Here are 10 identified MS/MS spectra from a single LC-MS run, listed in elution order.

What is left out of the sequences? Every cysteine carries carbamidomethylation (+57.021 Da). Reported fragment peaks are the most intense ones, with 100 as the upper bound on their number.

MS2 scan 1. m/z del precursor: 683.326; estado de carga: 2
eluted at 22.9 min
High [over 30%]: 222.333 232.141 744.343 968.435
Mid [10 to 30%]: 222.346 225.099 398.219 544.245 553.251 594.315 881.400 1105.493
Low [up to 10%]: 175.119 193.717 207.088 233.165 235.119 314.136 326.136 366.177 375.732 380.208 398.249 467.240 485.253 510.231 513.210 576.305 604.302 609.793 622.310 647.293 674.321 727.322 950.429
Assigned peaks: y1 175.119; y2 232.141; y4 510.231; y5 647.293; y6 744.343; y7 881.400; y8 968.435; y9 1105.493; y9 2+ 553.251; y10 2+ 609.793; b3 398.219; b4 485.253; b5 622.310; y6-NH3 727.322; y8-H2O 950.429; y9-H2O 2+ 544.245; b3-H2O 380.208; b4-H2O 467.240; b5-H2O 604.302; a2 233.165; a5 594.315; p-H2O 2+ 674.321; internal HS-H2O 207.088; internal HS 225.099; internal HP 235.119; internal PHYD 513.210
ID: FLHSHPHYDGR (prob. 99%)
Chemical formula: C62H84N20O16
Bonds covered: 9 of 10
Measured neutral mass: 1364.637 Da

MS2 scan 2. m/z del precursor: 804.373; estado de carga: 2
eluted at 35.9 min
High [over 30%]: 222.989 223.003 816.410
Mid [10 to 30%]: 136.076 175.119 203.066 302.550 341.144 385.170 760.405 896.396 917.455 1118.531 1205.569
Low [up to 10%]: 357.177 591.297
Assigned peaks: y5 591.297; y7 816.410; y8 917.455; y10 1118.531; y11 1205.569; b2 203.066; b4-H2O 385.170; internal PQD 341.144
ID: SDVTSNSTPQDSLEK (prob. 90%)
Chemical formula: C64H106N18O30
Bonds covered: 6 of 14
Measured neutral mass: 1606.731 Da

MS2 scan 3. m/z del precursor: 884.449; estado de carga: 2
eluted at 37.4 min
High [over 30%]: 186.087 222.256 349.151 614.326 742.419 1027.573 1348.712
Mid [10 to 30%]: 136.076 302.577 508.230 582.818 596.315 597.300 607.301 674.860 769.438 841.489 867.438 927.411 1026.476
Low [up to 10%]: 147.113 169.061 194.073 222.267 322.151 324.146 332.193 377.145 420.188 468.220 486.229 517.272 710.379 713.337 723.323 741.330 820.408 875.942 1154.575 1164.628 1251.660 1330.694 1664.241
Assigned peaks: y1 147.113; y3 332.193; y5 517.272; y6 614.326; y7 742.419; y8 841.489; y9 1027.573; y10 1164.628; y10 2+ 582.818; y11 1251.660; y12 1348.712; y12 2+ 674.860; y13 2+ 710.379; b2 186.087; b3 349.151; b4 420.188; b7 741.330; b8 927.411; b9 1026.476; b10 1154.575; y6-NH3 597.300; y12-H2O 1330.694; b2-NH3 169.061; b7-H2O 723.323; a7 713.337; p-NH3 2+ 875.942; internal PSH 322.151; internal HW 324.146; internal PGQGQ 468.220; internal PSHW 508.230; internal PSHWV 607.301; Y immonium 136.076
ID: ANYAPSHWVKPGQGQK (prob. 99%)
Chemical formula: C80H118N24O22
Bonds covered: 12 of 15
Measured neutral mass: 1766.883 Da

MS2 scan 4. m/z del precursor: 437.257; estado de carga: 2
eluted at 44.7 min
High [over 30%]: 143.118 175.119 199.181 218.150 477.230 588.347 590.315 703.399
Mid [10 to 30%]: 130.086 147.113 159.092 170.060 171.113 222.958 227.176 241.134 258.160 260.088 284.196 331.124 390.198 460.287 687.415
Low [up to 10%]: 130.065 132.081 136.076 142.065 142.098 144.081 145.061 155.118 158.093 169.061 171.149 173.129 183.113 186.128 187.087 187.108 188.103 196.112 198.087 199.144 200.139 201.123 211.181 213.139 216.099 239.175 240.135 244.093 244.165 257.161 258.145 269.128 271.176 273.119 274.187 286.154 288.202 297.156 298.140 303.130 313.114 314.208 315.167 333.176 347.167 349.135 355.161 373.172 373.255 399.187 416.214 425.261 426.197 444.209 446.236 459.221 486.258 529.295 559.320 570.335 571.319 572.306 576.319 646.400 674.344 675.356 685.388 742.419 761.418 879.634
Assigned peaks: y1 147.113; y2 218.150; y3 333.176; y4 390.198; y5 477.230; y6 590.315; y7 703.399; b2 171.113; b3 284.196; y1-NH3 130.086; y2-H2O 200.139; y2-NH3 201.123; y3-H2O 315.167; y4-NH3 373.172; y4-NH3 2+ 187.087; y5-H2O 459.221; y6-H2O 572.306; y7-H2O 685.388; a2 143.118; internal SG 145.061; internal IL-CO 199.181; internal IL 227.176; internal ISG-H2O 240.135; internal GDA 244.093; internal ISG 258.145; internal SGD 260.088; internal LIS 314.208; internal SGDA 331.124
ID: GILISGDAK (prob. 99%)
Chemical formula: C38H68N10O13
Bonds covered: 7 of 8
Measured neutral mass: 872.499 Da

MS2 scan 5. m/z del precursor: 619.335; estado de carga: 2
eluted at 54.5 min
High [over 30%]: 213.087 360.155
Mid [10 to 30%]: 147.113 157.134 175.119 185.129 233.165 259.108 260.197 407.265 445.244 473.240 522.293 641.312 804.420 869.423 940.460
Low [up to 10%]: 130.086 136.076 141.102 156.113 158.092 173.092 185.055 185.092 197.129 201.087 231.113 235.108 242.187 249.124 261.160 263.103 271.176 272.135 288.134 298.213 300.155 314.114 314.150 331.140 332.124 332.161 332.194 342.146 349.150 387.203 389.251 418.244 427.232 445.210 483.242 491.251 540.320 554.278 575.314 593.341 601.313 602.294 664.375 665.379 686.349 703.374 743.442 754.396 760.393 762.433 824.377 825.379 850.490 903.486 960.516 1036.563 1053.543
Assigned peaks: y1 175.119; y4 483.242; y5 554.278; y6 641.312; y7 754.396; y8 869.423; y9 940.460; y10 1053.543; b2 185.129; b3 298.213; y1-NH3 158.092; a2 157.134; internal LAD 300.155
ID: ALLADLSAGNHR (prob. 99%)
Chemical formula: C52H88N18O17
Bonds covered: 8 of 11
Measured neutral mass: 1236.655 Da

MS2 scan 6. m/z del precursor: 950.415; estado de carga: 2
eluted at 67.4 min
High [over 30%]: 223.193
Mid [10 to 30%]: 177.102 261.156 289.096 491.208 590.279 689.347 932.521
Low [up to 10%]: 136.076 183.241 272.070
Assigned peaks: y2 261.156; y4 491.208; y5 590.279; y6 689.347; a2 177.102; internal QC 289.096; Y immonium 136.076
ID: GFQCQYTYYVVDDNK (prob. 90%)
Chemical formula: C85H118N20O28S
Bonds covered: 4 of 14
Measured neutral mass: 1898.815 Da

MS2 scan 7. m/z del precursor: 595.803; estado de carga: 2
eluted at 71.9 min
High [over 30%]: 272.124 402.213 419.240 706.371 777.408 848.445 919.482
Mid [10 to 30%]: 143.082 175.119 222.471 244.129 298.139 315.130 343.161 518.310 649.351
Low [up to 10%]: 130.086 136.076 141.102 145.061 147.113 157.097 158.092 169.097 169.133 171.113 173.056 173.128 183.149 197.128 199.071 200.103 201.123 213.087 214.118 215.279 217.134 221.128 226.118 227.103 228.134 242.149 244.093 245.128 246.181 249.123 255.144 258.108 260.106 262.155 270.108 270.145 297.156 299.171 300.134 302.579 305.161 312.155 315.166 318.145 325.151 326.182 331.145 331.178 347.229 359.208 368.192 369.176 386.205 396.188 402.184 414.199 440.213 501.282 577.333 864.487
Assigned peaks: y1 175.119; y3 419.240; y4 518.310; y5 649.351; y6 706.371; y7 777.408; y8 848.445; y9 919.482; b2 173.056; b3 272.124; b4 343.161; b5 414.199; y1-NH3 158.092; y2-NH3 305.161; y3-NH3 402.213; y4-NH3 501.282; b4-H2O 325.151; b5-H2O 396.188; a2 145.061; a3 244.129; a4 315.166; a5 386.205; internal AA 143.082; internal GV 157.097; internal VP-CO 169.133; internal VA 171.113; internal VP 197.128; internal AAG 200.103; internal AAA 214.118; internal PF-CO 217.134; internal GVA 228.134; internal VAA 242.149; internal PF 245.128; internal AGM 260.106; internal GVAA 299.171; internal AAGM 331.145
ID: DGVAAAGMVPFR (prob. 99%)
Chemical formula: C52H83N15O15S
Bonds covered: 9 of 11
Measured neutral mass: 1189.591 Da

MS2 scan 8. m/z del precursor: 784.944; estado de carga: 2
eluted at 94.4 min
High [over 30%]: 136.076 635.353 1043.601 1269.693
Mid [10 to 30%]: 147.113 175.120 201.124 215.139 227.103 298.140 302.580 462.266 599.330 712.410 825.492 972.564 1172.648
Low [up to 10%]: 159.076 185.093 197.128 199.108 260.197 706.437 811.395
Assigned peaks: y1 175.120; y4 462.266; y5 599.330; y6 712.410; y7 825.492; y8 972.564; y9 1043.601; y10 1172.648; y11 1269.693; y11 2+ 635.353; b2 201.124; internal VP 197.128; internal PE-CO 199.108; internal PE 227.103; internal PEA 298.140
ID: ISVPEAFLLHSLSR (prob. 99%)
Chemical formula: C72H117N19O20
Bonds covered: 10 of 13
Measured neutral mass: 1567.873 Da

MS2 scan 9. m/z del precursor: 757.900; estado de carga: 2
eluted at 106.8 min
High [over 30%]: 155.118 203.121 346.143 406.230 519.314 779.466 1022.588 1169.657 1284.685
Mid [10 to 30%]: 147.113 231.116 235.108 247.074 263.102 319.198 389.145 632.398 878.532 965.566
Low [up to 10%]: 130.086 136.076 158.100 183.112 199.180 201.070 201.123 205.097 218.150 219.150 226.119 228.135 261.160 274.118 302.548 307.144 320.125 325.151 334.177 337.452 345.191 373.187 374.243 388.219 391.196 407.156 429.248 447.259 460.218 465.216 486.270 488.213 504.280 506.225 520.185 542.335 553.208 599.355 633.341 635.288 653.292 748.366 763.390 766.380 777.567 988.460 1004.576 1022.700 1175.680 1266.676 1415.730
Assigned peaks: y1 147.113; y2 218.150; y3 319.198; y4 406.230; y5 519.314; y6 632.398; y7 779.466; y8 878.532; y9 965.566; y10 1022.588; y11 1169.657; y12 1284.685; y13 1415.730; b2 231.116; b3 346.143; y1-NH3 130.086; y2-NH3 201.123; y4-H2O 388.219; y10-H2O 1004.576; y12-H2O 1266.676; a2 203.121; internal FG 205.097; internal DF-CO 235.108; internal MD 247.074; internal FL 261.160; internal DF 263.102; internal DFG 320.125; internal SVF 334.177; internal FLL 374.243; internal FGSV 391.196; internal DFGS 407.156; internal SVFL 447.259
ID: VMDFGSVFLLSTAK (prob. 99%)
Chemical formula: C70H111N15O20S
Bonds covered: 13 of 13
Measured neutral mass: 1513.785 Da

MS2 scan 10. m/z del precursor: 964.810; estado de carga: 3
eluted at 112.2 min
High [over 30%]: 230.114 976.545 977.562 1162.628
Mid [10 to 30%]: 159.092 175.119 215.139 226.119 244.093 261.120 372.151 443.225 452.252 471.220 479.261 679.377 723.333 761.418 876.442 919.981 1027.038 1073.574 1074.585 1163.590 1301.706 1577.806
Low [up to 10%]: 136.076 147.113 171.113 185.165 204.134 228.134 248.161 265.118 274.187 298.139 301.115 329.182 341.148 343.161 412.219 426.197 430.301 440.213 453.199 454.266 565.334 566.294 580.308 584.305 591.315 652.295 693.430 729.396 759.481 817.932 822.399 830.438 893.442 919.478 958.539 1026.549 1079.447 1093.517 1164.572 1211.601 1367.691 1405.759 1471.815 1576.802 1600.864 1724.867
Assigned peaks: y1 147.113; y2 248.161; y4 452.252; y5 565.334; y6 693.430; y9 976.545; y10 1162.628; y14 1576.802; y21 2+ 1211.601; b3 244.093; b4 372.151; b5 471.220; b6 584.305; y9-H2O 958.539; b6-H2O 566.294; a5 443.225; internal GDQ 301.115; internal DQV 343.161; internal PADK 412.219; Y immonium 136.076; W immonium 159.092
ID: AGDQVLYTSSFFGDELWPADKLGFTK (prob. 90%)
Chemical formula: C135H194N30O41
Bonds covered: 12 of 25
Measured neutral mass: 2891.408 Da

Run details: The biological source of the sample is Cajanus cajan. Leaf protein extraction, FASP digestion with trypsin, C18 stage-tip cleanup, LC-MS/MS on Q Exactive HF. Experimental condition: material: leaf. Proteolysis: trypsin. Data were collected on Q Exactive HF.